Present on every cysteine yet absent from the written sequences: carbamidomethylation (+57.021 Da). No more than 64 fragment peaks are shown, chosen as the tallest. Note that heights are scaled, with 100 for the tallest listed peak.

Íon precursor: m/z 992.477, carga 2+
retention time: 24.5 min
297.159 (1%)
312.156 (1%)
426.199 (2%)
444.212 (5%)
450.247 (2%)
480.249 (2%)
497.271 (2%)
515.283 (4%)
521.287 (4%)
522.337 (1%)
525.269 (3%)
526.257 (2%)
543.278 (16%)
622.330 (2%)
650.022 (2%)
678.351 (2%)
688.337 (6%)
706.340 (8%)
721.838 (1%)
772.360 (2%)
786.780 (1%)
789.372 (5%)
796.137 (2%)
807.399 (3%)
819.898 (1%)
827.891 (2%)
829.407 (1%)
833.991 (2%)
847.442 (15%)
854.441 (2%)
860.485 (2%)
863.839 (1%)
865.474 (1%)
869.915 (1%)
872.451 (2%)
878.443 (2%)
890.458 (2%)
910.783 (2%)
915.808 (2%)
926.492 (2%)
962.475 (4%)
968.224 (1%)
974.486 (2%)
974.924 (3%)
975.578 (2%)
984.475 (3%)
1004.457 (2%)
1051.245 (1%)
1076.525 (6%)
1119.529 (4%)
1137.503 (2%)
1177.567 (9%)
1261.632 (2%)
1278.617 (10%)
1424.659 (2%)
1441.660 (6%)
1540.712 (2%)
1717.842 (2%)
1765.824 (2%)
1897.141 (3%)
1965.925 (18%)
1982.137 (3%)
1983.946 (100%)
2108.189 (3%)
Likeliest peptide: ETVNVYTTNDPQTAFQR (very strong)
Modifications: none
Bond coverage: 11 of 16
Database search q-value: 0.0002
Neutral mass: 1982.939 Da
Interpreted peaks:
312.16: b3-H2O
426.20: b4-H2O
444.21: b4
450.25: y3
515.28: a5
521.29: y4
525.27: b5-H2O
526.26: b5-NH3
543.28: b5
622.33: y5
678.35: a6
688.34: b6-H2O
706.34: b6
789.37: b7-H2O
807.40: b7
827.89: y14(2+)
847.44: y7
962.48: y8
1004.46: b9-H2O
1076.53: y9
1137.50: b10
1177.57: y10
1278.62: y11
1424.66: y12-NH3
1441.66: y12
1540.71: y13
1983.95: parent

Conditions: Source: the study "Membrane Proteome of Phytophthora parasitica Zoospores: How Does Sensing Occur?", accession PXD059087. The sample was prepared from Phytophthora nicotianae. Sample conditions: material: zoospore flagella membrane fraction; time: zoospore stage; medium: V8 liquid medium, then 2% water agar for 7 days, zoospores released in water; extract: membrane-enriched (Mem-PER), SDS-PAGE gel band in-gel tryptic digest. Protease: trypsin. The instrument used was timsTOF Pro.